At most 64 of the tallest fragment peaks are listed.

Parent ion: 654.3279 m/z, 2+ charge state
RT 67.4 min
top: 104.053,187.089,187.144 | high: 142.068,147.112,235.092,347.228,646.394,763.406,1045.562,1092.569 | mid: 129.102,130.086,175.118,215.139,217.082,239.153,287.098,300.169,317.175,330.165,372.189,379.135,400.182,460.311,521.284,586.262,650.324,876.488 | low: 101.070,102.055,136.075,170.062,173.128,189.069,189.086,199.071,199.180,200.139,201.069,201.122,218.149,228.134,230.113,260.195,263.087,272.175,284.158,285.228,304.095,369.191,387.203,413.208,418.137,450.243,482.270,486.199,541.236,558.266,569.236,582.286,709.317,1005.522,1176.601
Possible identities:
* MMGDNIWISLK, probability 0.99
Formula: C58H94N14O16S2
Precursor mass error: -0.1 ppm
Explained intensity: 37%
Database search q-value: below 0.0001
Neutral mass: 1306.641 Da
Stretches of unproven order: G3-I6
Marked peaks: 104.053 is immonium M; 235.092 is a2; 347.228 is y3; 147.112 is y1; 646.394 is y5; 1045.562 is y9; 460.311 is y4; 400.182 is int(GDNI); 129.102 is y1-H2O; 287.098 is int(GDN); 130.086 is y1-NH3; 260.195 is y2; 263.087 is b2; 1176.601 is y10; 369.191 is int(WIS-H2O); 387.203 is int(WIS); 418.137 is int(MGDN); 304.095 is int(MGD)
Apparently also in the isolation window: TLSELLEAGAFR [z=2] - 175.118 is y1; 215.139 is b2; 450.243 is y4; 521.284 is y5; 650.324 is y6; 763.406 is y7; 876.488 is y8; 1092.569 is y10

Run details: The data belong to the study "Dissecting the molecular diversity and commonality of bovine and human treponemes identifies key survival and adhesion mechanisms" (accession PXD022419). Recorded for this sample: material: cell pellet. Proteolysis was carried out with trypsin. The spectra were recorded on Q Exactive.